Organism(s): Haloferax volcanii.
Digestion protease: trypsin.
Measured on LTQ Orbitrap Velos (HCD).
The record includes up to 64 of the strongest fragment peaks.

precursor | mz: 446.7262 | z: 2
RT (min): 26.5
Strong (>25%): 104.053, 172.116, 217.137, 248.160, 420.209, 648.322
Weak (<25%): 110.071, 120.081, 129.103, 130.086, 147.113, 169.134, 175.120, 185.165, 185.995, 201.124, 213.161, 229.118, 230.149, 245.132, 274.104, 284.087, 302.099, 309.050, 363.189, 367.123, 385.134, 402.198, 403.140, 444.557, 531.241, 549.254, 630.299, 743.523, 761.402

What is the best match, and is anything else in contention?
MLVEGDTK
Certainty: almost certain

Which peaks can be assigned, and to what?
imm(M) = 104.053, y1-H2O = 129.103, y1-NH3 = 130.086, y1 = 147.113, int LV-CO = 185.165, int VE-CO = 201.124, int LV = 213.161, a2 = 217.137, int VE = 229.118, y2-H2O = 230.149, b2 = 245.132, y2 = 248.160, int GDT = 274.104, int EGD-H2O = 284.087, int EGD = 302.099, y3 = 363.189, y4-H2O = 402.198, y4 = 420.209, y5-H2O = 531.241, y5 = 549.254, y6 = 648.322, y7 = 761.402

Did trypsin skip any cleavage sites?
No site was missed.

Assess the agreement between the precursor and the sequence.
m/z (calc) = 446.7259; error = +0.8 ppm.